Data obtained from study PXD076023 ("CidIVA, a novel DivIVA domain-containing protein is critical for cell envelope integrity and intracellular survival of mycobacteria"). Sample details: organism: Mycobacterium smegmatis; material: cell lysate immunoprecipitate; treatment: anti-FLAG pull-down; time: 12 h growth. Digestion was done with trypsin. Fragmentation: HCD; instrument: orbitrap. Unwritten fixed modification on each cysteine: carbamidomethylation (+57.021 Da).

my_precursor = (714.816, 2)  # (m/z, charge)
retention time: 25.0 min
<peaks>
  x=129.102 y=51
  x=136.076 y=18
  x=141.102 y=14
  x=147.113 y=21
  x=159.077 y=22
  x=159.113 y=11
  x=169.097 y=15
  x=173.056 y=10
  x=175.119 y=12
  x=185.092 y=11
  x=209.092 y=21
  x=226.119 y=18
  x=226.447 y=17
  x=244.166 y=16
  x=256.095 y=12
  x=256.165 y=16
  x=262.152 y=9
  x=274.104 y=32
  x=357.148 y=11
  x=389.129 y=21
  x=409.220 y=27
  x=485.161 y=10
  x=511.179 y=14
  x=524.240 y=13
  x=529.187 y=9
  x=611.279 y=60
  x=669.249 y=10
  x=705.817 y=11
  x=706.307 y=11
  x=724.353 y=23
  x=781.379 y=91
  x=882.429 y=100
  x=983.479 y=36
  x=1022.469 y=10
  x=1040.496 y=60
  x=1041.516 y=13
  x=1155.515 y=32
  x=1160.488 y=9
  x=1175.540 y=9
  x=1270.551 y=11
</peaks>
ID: TGDDGTTGLSDFSR 99%
Calculated monoisotopic mass: 1427.6165 Da
Matched intensity: 66%
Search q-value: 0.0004
Neutral mass: 1427.617 Da
Residues whose order the peaks leave open: T1-G2
Explained peaks: 159.077 [b2] | 173.056 [int. GD] | 175.119 [y1] | 256.095 [b3-18] | 262.152 [y2] | 274.104 [b3] | 389.129 [b4] | 409.220 [y3] | 524.240 [y4] | 529.187 [b6-18] | 611.279 [y5] | 705.817 [p-18(2+)] | 706.307 [p-17(2+)] | 724.353 [y6] | 781.379 [y7] | 882.429 [y8] | 983.479 [y9] | 1040.496 [y10] | 1155.515 [y11] | 1270.551 [y12]